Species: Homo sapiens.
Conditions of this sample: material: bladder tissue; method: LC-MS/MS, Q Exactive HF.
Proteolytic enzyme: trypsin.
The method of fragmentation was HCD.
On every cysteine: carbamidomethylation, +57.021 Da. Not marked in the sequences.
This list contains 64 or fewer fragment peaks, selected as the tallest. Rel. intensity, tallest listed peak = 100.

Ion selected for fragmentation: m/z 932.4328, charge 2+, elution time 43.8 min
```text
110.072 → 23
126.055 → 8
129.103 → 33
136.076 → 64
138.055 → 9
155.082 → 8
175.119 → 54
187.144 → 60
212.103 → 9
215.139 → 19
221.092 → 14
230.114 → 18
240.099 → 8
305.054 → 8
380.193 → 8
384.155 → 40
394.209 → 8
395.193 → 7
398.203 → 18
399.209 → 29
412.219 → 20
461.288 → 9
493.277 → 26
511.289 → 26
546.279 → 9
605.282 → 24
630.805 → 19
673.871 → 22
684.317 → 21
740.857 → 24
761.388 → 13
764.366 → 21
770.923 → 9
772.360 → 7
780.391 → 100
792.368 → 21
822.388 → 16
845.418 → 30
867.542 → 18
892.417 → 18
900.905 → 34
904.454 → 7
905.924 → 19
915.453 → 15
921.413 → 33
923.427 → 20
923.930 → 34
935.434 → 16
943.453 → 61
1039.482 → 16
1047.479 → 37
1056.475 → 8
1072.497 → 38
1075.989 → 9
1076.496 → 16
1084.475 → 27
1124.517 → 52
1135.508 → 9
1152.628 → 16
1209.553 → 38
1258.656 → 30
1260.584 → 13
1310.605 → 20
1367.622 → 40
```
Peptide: YGYIGTHEYPHFSHR (firm)
Calculated mass: 1862.8489 Da; Precursor error: +1.2 ppm; Share of listed intensity explained: 50%; Protein match: 2'-5'-oligoadenylate synthase 1 (OAS1, P00973); Residues: 365-379; Stretches of unproven order: Y1-G2, P10-H11, S13-H14
Identified fragments:
  110.072 H immonium
  136.076 Y immonium
  175.119 y1
  221.092 b2
  384.155 b3
  399.209 y3
  546.279 y4
  605.282 y9^2+
  684.317 y11^2+
  740.857 y12^2+
  780.391 y6
  792.368 b7
  822.388 y13^2+
  921.413 b8
  923.427 parent-H2O^2+
  923.930 parent-H2O^2+ isotope
  943.453 y7
  1056.475 a9
  1072.497 y8
  1084.475 b9
  1209.553 y9
  1310.605 y10
  1367.622 y11